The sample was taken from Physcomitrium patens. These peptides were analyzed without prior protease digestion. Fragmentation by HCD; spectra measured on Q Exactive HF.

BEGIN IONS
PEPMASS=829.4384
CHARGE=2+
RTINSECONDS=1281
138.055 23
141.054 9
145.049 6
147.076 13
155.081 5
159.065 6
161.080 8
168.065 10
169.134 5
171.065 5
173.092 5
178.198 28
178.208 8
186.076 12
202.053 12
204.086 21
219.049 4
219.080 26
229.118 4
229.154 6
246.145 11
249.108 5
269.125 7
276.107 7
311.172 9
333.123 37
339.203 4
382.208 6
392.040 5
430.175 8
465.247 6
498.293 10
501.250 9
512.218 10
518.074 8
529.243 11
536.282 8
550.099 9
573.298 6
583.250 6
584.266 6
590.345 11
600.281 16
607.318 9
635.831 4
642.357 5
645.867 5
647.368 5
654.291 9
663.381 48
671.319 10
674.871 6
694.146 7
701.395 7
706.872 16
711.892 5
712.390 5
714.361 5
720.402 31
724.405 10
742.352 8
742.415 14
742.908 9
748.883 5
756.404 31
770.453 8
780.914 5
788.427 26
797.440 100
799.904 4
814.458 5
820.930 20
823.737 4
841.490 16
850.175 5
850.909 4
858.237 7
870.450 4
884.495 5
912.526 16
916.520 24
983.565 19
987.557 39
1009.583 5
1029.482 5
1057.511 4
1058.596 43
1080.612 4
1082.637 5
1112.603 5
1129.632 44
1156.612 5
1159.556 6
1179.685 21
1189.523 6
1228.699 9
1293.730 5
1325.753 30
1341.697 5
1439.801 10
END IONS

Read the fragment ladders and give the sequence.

The precursor m/z of 829.4384 at charge 2+ translates to a neutral mass of 1656.862 Da.

y series, read from the C-terminus, beginning at water plus a proton (19.018):
y1 147.076: +128.058 = Q
y2 246.145: +99.069 = V
y ion 573.298: +327.153 = a gap that this step does not resolve
y ion 701.395: +128.097 = K
y ion 788.427: +87.032 = S
y ion 916.520: +128.093 = K
y ion 987.557: +71.037 = A
y ion 1058.596: +71.039 = A
y ion 1129.632: +71.036 = A
y ion 1228.699: +99.067 = V
y ion 1325.753: +97.054 = P
y ion 1439.801: +114.048 = N
Remaining mass between the last y ion and MH+: 218.07 = a gap (could be A + M(+15.99), or M + S, in either order)

b-ion series, N-terminus onward, starting at 1.007 (a proton):
b2 219.080: +218.073 = a gap (could be A + M(+15.99), or M + S, in either order)
b3 333.123: +114.043 = N
b4 430.175: +97.052 = P
b5 529.243: +99.068 = V
b6 600.281: +71.038 = A
b7 671.319: +71.038 = A
b8 742.352: +71.033 = A
b9 870.450: +128.098 = K
b ion 1156.612: +286.162 = a gap that this step does not resolve
b ion 1341.697: +185.085 = a gap (could be A + N, or G + Q, in either order)
Whole peptide (MH+, less water) minus the last b ion: 298.16 = a gap that this step does not resolve

b 1156.612 plus y 573.298 differs from the neutral mass plus two protons by 71.03 = A
b 1341.697 plus y 246.145 differs from the neutral mass plus two protons by 71.03 = A

Reading, N- to C-terminus: [218.073]NPVAAAKSKA[185.085]AVQ (unresolved stretches are given as masses).

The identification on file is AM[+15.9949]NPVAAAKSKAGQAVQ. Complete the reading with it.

AM[+15.9949] accounts for the 218.073 gap (calc. 218.073).
GQ accounts for the 185.085 gap (calc. 185.080).
Its calculated mass is 1656.862 Da, and the precursor gives 1656.862.

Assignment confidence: firm
Peak labels:
* 147.076 = y1
* 246.145 = y2
* 573.298 = y6
* 701.395 = y7
* 788.427 = y8
* 916.520 = y9
* 987.557 = y10
* 1058.596 = y11
* 1129.632 = y12
* 1228.699 = y13
* 1325.753 = y14
* 663.381 = y14²⁺
* 1439.801 = y15
* 720.402 = y15²⁺
* 219.080 = b2
* 333.123 = b3
* 430.175 = b4
* 529.243 = b5
* 600.281 = b6
* 671.319 = b7
* 742.352 = b8
* 870.450 = b9
* 1156.612 = b12
* 607.318 = b13²⁺
* 1341.697 = b14
* 706.872 = b15²⁺
* 756.404 = b16²⁺
* 229.118 = y2-NH3
* 1112.603 = y12-NH3
* 711.892 = y15-NH3²⁺
* 155.081 = b2-CH4SO
* 269.125 = b3-CH4SO
* 465.247 = b5-CH4SO
* 512.218 = b5-NH3
* 536.282 = b6-CH4SO
* 583.250 = b6-NH3
* 654.291 = b7-NH3
* 501.250 = a5
* 714.361 = a8
* 797.440 = parent-CH4SO²⁺
* 820.930 = parent-NH3²⁺
* 311.172 = internal NPV
* 339.203 = internal PVAA
* 382.208 = internal NPVA
* 712.390 = y15-NH3²⁺+i